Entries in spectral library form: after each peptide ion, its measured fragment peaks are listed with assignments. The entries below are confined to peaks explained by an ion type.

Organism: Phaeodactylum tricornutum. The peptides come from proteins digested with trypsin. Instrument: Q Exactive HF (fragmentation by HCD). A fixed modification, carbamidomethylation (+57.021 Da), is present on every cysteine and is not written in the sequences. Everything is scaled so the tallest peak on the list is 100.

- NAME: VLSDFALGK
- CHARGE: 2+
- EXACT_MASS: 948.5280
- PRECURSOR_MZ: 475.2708
m/z	intensidade (%)	atribuição
185.165	100.0	a2
120.081	63.4	imm. F
350.136	45.0	SDF internal
737.384	43.8	y7
242.150	43.6	ALG internal
421.174	34.1	SDFA internal
317.217	31.3	y3
129.103	26.7	y1-H2O
204.134	26.4	y2
535.323	19.1	y5
388.255	15.6	y4
147.113	14.6	y1
130.086	9.8	y1-NH3
213.160	7.8	b2
186.125	6.4	y2-H2O
850.470	4.9	y8
How sure: confident, 99%

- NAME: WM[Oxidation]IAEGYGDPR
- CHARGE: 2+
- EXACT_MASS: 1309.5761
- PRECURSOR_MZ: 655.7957
m/z	intensidade (%)	atribuição
272.172	100.0	y2
159.092	16.6	imm. W
175.119	15.6	y1
334.122	14.3	b2
136.076	6.2	imm. Y
255.145	6.1	y2-NH3
977.467	4.5	y9
864.387	4.1	y8
664.297	3.8	y6
793.345	3.1	y7
270.124	2.9	b2-CH4SO
254.160	2.6	y2-H2O
332.163	1.1	M[Oxidation]IA internal
How sure: confident, 99%